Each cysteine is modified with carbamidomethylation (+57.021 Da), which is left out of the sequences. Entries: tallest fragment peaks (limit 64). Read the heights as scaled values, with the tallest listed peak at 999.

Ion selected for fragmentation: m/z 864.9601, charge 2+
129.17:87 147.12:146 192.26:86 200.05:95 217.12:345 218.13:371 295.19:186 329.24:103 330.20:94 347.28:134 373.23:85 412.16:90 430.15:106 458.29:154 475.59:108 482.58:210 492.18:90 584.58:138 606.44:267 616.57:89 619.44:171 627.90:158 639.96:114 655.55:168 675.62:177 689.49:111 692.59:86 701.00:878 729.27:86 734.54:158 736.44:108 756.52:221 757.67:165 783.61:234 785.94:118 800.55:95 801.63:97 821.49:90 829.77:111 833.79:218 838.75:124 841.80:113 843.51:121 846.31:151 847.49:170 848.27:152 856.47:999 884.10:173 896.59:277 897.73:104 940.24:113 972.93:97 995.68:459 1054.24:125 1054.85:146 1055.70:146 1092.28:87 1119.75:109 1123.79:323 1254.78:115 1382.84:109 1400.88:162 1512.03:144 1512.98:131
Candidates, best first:
  REALNAQIVQMQEAK (almost certain)
Chemical formula: C72H125N23O24S
Precursor error: +3.9 ppm
Explained intensity: 31%
Backbone bonds with an ion: 9 of 14
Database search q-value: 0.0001
Protein match: ATP synthase epsilon chain (atpC, A0A1S1P610)
Position in protein: 114-128
Organism: Methylorubrum extorquens
Observed mass: 1727.906 Da
Residues whose order the peaks leave open: R1-N5, A14-K15
Peaks accounted for: 218.13 y2, 347.28 y3, 606.44 y5, 734.54 y6, 584.58 b5, 655.55 b6, 783.61 b7, 896.59 b8, 995.68 b9, 1123.79 b10, 1254.78 b11, 1382.84 b12, 1512.03 b13, 756.52 b13++, 129.17 a1 or y1-H2O, 897.73 b8 iso1, 1512.98 b13 iso1

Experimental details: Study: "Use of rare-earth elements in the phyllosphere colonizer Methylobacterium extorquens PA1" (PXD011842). The sample was obtained from Methylorubrum extorquens PA1. Experimental condition: strain: PA1; material: bacterial cells. Enzymatic digestion was performed using trypsin. Data were collected with HCD fragmentation on Orbitrap Fusion. Fragment masses are of low resolution, good to about 0.5 m/z.